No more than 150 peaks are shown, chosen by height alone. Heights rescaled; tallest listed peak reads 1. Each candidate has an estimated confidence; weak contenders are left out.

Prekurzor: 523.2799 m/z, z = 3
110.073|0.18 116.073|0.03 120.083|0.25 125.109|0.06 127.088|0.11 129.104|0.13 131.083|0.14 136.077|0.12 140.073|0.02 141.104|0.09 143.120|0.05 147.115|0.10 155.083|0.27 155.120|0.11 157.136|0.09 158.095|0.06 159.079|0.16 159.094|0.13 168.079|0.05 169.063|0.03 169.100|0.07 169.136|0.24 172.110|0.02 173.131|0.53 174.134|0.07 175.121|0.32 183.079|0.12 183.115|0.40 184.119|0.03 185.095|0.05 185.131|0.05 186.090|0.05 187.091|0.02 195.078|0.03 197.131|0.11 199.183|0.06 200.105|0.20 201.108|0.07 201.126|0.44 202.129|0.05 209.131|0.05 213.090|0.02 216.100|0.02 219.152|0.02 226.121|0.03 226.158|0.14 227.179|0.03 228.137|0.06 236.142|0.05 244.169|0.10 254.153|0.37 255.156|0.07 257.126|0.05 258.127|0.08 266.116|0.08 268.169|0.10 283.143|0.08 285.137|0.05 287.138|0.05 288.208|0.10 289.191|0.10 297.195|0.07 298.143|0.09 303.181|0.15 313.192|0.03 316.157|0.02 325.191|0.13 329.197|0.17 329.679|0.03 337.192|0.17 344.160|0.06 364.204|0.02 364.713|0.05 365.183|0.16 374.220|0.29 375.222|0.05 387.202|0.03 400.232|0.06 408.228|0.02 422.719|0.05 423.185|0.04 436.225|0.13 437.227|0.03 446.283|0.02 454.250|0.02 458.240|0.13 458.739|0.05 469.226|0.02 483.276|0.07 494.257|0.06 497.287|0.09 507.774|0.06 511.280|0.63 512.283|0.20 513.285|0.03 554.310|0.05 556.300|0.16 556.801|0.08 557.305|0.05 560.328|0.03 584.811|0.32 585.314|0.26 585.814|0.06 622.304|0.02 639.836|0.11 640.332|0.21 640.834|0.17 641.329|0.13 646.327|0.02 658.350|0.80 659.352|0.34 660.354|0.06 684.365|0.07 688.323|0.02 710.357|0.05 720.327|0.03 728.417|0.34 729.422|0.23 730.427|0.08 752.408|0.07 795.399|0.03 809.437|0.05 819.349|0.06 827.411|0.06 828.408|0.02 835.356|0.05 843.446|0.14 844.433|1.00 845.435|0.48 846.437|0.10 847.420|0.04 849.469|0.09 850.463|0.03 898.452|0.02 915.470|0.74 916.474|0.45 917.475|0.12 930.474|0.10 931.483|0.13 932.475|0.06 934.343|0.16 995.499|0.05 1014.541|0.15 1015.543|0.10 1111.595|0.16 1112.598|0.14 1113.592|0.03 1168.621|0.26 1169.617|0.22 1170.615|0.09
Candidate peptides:
* LSAQGPVAWFHAQR | confident, 99%
Mods: none
Formula: C72H106N22O18
Precursor mass error: +7.9 ppm
Bond coverage: 11 of 13
Protein match: Interleukin-17 receptor C (IL17RC, Q8NAC3)
Position in protein: 625-638
Residues whose order the peaks leave open: L1-S2, A3-Q4
Peak labels:
| m/z | ion |
|---|---|
| 110.073 | immonium H |
| 120.083 | immonium F |
| 127.088 | int GP-CO |
| 131.083 | int SA-CO |
| 155.083 | int GP |
| 158.095 | y1-NH3 |
| 159.079 | int SA |
| 159.094 | immonium W |
| 169.136 | int PV-CO |
| 172.110 | int AQ-CO |
| 173.131 | a2 |
| 174.134 | a2 isotope |
| 175.121 | y1 |
| 183.115 | b2-H2O |
| 184.119 | b2-H2O isotope |
| 186.090 | int QG |
| 197.131 | int PV |
| 200.105 | int AQ |
| 201.108 | int AQ isotope |
| 201.126 | b2 |
| 202.129 | b2 isotope |
| 244.169 | a3 |
| 254.153 | b3-H2O |
| 255.156 | b3-H2O isotope |
| 257.126 | int AQG |
| 258.127 | int AW |
| 268.169 | int PVA |
| 283.143 | int QGP |
| 285.137 | int FH |
| 287.138 | int SAQ |
| 303.181 | y2 |
| 325.191 | int GPVA |
| 329.679 | y5 2+ |
| 344.160 | int SAQG |
| 374.220 | y3 |
| 375.222 | y3 isotope |
| 422.719 | y6 2+ |
| 454.250 | int PVAW |
| 458.240 | y7 2+ |
| 458.739 | y7 2+ isotope |
| 494.257 | y4-NH3 |
| 507.774 | y8 2+ |
| 511.280 | y4 |
| 512.283 | y4 isotope |
| 513.285 | y4 2nd isotope |
| 556.300 | y9 2+ |
| 556.801 | y9 2+ isotope |
| 557.305 | y9 2+ 2nd isotope |
| 584.811 | y10 2+ |
| 585.314 | y10 2+ isotope |
| 585.814 | y10 2+ 2nd isotope |
| 640.332 | y11-NH3 2+ |
| 640.834 | y11-NH3 2+ isotope |
| 658.350 | y5 |
| 659.352 | y5 isotope |
| 660.354 | y5 2nd isotope |
| 684.365 | y12 2+ |
| 827.411 | y6-NH3 |
| 828.408 | y6-NH3 isotope |
| 844.433 | y6 |
| 845.435 | y6 isotope |
| 846.437 | y6 2nd isotope |
| 898.452 | y7-NH3 |
| 915.470 | y7 |
| 916.474 | y7 isotope |
| 917.475 | y7 2nd isotope |
| 1014.541 | y8 |
| 1015.543 | y8 isotope |
| 1111.595 | y9 |
| 1112.598 | y9 isotope |
| 1113.592 | y9 2nd isotope |
| 1168.621 | y10 |
| 1169.617 | y10 isotope |
| 1170.615 | y10 2nd isotope |

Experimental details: The sample was obtained from Homo sapiens. Fragmentation mode: HCD.